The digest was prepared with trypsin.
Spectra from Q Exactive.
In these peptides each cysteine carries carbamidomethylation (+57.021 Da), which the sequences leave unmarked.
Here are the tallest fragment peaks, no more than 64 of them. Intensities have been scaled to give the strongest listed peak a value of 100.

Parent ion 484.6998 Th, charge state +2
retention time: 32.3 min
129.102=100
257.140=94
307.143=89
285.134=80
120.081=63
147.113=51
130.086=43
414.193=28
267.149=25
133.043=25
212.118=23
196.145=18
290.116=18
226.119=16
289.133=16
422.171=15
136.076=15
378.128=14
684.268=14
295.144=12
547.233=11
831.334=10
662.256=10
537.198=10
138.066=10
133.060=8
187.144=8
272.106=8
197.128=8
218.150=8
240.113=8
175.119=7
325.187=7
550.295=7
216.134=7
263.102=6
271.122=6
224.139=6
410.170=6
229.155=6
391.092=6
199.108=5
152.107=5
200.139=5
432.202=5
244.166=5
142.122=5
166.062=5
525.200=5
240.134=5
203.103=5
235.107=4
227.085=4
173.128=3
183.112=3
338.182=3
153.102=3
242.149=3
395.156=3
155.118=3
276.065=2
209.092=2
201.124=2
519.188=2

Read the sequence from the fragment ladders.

The neutral mass calculated from the precursor m/z 484.6998 and charge 2+ is 967.385 Da.

y ladder, starting at 19.018 for water plus a proton, read from the C-terminus:
y1 147.113: +128.095 = K
y2 307.143: +160.030 = C(+57.02)
y3 422.171: +115.028 = D
y4 537.198: +115.027 = D
y5 684.268: +147.070 = F
y6 831.334: +147.066 = F
Whole peptide (MH+) minus the last y ion: 137.06 = H

For the b series, read from the N-terminus and start from a proton (1.007):
b2 285.134: +284.127 = possibly F + H
b3 432.202: +147.068 = F
b4 547.233: +115.031 = D
b5 662.256: +115.023 = D
Interval from the last b ion to the full peptide (MH+ less H2O): 288.13 = possibly C(+57.02) + K

Matched to HFFDDCK, 967.386 Da calc.

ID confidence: 99%
What each peak is: 147.113 [y1], 307.143 [y2], 422.171 [y3], 537.198 [y4], 684.268 [y5], 831.334 [y6], 285.134 [b2], 432.202 [b3], 547.233 [b4], 662.256 [b5], 129.102 [y1-18], 130.086 [y1-17], 289.133 [y2-18], 290.116 [y2-17], 519.188 [y4-18], 414.193 [b3-18], 257.140 [a2], 235.107 [internal FD-28], 263.102 [internal FD], 267.149 [internal FF-28], 276.065 [internal DC], 295.144 [internal FF], 378.128 [internal FDD], 391.092 [internal DDC], 410.170 [internal FFD], 525.200 [internal FFDD], 120.081 [imm(F)], 133.043 [imm(C(cam))]